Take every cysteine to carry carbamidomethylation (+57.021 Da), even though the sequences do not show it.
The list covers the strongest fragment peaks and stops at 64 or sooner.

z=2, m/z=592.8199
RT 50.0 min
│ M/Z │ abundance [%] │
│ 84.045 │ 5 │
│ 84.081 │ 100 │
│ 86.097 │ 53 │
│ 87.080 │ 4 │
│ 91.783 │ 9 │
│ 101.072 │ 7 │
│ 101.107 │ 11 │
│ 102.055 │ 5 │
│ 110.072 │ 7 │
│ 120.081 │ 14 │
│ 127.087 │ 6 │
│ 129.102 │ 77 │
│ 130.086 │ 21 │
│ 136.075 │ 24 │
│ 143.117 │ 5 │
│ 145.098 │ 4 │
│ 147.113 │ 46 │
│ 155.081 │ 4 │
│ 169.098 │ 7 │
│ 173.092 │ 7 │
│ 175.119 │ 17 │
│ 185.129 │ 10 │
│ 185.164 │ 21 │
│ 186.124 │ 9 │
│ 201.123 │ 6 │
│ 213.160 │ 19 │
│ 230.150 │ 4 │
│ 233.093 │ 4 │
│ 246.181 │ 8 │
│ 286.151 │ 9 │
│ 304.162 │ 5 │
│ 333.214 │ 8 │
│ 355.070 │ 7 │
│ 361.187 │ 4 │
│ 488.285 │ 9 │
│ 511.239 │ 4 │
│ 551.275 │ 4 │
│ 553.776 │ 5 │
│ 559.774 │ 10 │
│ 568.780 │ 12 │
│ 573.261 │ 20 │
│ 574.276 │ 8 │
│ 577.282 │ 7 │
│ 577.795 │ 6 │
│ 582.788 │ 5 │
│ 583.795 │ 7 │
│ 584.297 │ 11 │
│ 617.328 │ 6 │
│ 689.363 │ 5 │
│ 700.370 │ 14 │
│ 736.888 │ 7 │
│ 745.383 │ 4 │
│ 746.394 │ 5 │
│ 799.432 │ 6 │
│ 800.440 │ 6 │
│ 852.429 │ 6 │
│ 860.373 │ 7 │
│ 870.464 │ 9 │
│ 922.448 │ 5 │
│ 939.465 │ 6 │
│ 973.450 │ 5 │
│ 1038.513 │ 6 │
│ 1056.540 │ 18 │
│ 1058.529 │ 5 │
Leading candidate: KGEAVGFYSVK
How sure: 0.99
Next best: none close
Modifications: none
Calculated monoisotopic mass: 1183.6237 Da
Precursor error: +1.3 ppm
Intensity explained: 55%
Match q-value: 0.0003
Source protein: Soluble lamin-associated protein of 75 kDa (Fam169a, Q5XG69)
Location: 151-161
Identified fragments:
imm(E-18) 84.045
imm(K-17) 84.081
a1 101.107
imm(E) 102.055
imm(F) 120.081
y1-18 129.102
y1-17 130.086
imm(Y) 136.075
y1 147.113
b2-17 169.098
b2 186.124
y2 246.181
y3 333.214
prec-17^2 584.297
b7 689.363
y6 700.370
y7 799.432
y7 13C 800.440
b8 852.429
y8 870.464
b9-17 922.448
b9 939.465
b10 1038.513
y10 1056.540

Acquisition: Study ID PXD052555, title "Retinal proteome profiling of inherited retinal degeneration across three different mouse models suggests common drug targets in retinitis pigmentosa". The analysed material came from Mus musculus. Frozen retinas ground in liquid nitrogen, lysed in SDC buffer, reduced with TCEP, alkylated with chloroacetamide, digested with Lys-C and trypsin, desalted on C18; label-free DDA LC-MS/MS on Q Exactive, MaxQuant/MaxLFQ quantification. Sample conditions: material: retina; genotype: wild type; health: healthy; time: postnatal day 38; setting: dark rearing to postnatal day 28, then cyclic light rearing for 9 days; sex: male. The peptides result from digestion with trypsin. Instrument and fragmentation method: Q Exactive, HCD.